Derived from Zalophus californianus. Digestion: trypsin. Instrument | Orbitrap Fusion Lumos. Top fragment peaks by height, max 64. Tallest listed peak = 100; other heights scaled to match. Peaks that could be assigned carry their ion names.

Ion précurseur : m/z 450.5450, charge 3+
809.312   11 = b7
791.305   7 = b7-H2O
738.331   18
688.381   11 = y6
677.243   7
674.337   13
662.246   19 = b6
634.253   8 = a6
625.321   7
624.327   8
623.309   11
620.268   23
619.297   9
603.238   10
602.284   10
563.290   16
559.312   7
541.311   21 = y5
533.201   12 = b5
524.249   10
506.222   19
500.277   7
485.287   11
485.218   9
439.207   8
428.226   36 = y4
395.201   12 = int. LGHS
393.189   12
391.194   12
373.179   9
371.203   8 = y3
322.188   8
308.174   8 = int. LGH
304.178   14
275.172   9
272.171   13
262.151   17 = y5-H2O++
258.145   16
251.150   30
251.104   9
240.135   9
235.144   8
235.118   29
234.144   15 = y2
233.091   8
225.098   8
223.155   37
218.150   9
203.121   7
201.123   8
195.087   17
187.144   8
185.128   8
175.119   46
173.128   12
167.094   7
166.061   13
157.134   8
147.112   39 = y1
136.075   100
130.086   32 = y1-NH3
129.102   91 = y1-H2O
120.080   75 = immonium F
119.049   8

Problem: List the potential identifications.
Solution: KGDECEFLGHSK, probability 99%

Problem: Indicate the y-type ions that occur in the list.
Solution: y1, y2, y3, y4, y5 and y6.